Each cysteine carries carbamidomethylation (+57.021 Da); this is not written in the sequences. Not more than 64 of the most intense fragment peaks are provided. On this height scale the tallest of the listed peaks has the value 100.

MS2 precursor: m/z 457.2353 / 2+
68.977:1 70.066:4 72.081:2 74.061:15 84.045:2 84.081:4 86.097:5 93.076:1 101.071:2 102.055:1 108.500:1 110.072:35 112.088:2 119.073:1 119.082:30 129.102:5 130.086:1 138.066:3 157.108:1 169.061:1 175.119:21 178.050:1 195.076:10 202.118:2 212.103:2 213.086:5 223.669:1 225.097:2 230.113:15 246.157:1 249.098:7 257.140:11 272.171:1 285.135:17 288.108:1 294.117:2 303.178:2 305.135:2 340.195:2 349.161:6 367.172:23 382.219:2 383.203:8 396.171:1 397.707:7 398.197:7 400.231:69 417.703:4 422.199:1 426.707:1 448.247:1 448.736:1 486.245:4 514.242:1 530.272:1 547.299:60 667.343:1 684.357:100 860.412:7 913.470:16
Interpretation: TQHFPQR
Probability correct: 99%
Chemical formula: C40H60N14O11
Monoisotopic mass: 912.4566 Da
Error: -0.6 ppm
Matched intensity: 79%
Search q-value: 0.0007
Order not fixed by the main ion series: T1-Q2
Fragment ions:
68.977 1 none
70.066 4 imm P
72.081 2 none
74.061 15 a1
84.045 2 imm Q-NH3
84.081 4 none
86.097 5 none
93.076 1 none
101.071 2 imm Q
102.055 1 none
108.500 1 none
110.072 35 imm H
112.088 2 imm R-NH3
119.073 1 none
119.082 30 none
129.102 5 none
130.086 1 none
138.066 3 none
157.108 1 y1-H2O
169.061 1 none
175.119 21 y1
178.050 1 none
195.076 10 none
202.118 2 a2
212.103 2 b2-H2O
213.086 5 b2-NH3
223.669 1 none
225.097 2 none
230.113 15 b2
246.157 1 none
249.098 7 none
257.140 11 HF-CO internal
272.171 1 none
285.135 17 HF internal
288.108 1 none
294.117 2 none
303.178 2 y2
305.135 2 none
340.195 2 none
349.161 6 b3-H2O
367.172 23 b3
382.219 2 y3-H2O
383.203 8 y3-NH3
396.171 1 none
397.707 7 none
398.197 7 y6-NH3 2+
400.231 69 y3
417.703 4 none
422.199 1 none
426.707 1 none
448.247 1 none
448.736 1 none
486.245 4 a4
514.242 1 b4
530.272 1 y4-NH3
547.299 60 y4
667.343 1 none
684.357 100 y5
860.412 7 none
913.470 16 p

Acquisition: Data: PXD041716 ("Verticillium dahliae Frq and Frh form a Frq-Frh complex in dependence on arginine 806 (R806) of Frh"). Sample from Verticillium dahliae JR2. Recorded for this sample: strain: JR2; material: mycelium; medium: simulated xylem medium; time: 2 days; extract: GFP pull-down eluate. The peptides come from proteins digested with trypsin. What were the spectra measured on? Q Exactive HF. Where isotope peaks gave a fragment's charge, it was converted to its singly charged m/z.